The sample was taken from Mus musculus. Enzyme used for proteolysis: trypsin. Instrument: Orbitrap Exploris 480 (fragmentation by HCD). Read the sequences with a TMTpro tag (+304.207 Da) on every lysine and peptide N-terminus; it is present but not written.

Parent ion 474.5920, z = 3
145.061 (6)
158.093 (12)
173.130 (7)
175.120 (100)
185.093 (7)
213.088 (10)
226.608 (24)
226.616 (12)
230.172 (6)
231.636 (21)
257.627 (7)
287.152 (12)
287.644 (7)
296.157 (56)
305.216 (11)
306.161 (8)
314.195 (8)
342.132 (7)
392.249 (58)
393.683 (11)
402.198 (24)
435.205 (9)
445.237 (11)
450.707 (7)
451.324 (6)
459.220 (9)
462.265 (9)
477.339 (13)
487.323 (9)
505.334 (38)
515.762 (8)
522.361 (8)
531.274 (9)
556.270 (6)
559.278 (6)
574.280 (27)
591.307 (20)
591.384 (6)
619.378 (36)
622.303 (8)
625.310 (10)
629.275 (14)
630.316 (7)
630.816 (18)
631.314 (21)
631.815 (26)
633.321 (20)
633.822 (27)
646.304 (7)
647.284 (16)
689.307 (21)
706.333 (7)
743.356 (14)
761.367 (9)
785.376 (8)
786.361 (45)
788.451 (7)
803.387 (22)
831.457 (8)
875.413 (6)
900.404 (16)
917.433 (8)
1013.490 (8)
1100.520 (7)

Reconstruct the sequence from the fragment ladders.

From precursor m/z 474.5920 and charge 3+, the neutral mass comes to 1420.754 Da.

The y-ion series, read from the C-terminus, with a start of 19.018 (water plus a proton):
y1 175.120: +156.102 = R
y3 462.265: +287.145 = a gap that could be M + R, or T + W
y4 591.307: +129.042 = E
y5 706.333: +115.026 = D
y6 803.387: +97.054 = P
y7 917.433: +114.046 = N
Spacing between the final y ion and MH+: 504.33 = a gap that could be L/I + S, or T + V, after taking off the terminal +304.21

Series: b; read from: N-terminus; start: a proton (1.007):
b1 392.249: +391.242 = S with the terminal +304.21
b2 505.334: +113.085 = L/I
b3 619.378: +114.044 = N
b5 831.457: +212.079 = a gap that could be D + P

Sequence with mass gaps: SLNPDE[287.145]R. L stands for leucine or isoleucine, which have the same mass.

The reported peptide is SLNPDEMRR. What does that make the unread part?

MR accounts for the 287.145 gap (calc. 287.142).
The whole peptide comes to 1420.742 Da, against 1420.754 measured.

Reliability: near certain, 99%
Fragment annotation: 175.12 [y1+], 462.27 [y3+], 231.64 [y3++], 591.31 [y4+], 296.16 [y4++], 706.33 [y5+], 803.39 [y6+], 402.20 [y6++], 917.43 [y7+], 459.22 [y7++], 515.76 [y8++], 392.25 [b1+], 505.33 [b2+], 619.38 [b3+], 831.46 [b5+], 158.09 [y1-NH3+], 314.20 [y2-NH3+], 445.24 [y3-NH3+], 574.28 [y4-NH3+], 287.15 [y4-H2O++], 287.64 [y4-NH3++], 689.31 [y5-NH3+], 785.38 [y6-H2O+], 786.36 [y6-NH3+], 393.68 [y6-NH3++], 900.40 [y7-NH3+], 450.71 [y7-NH3++], 1013.49 [y8-NH3+], 487.32 [b2-H2O+], 477.34 [a2+], 591.38 [a3+], 185.09 [internal PD-CO], 213.09 [internal PD], 342.13 [internal PDE], 629.28 [internal PDEMR], 305.22 [tag ion]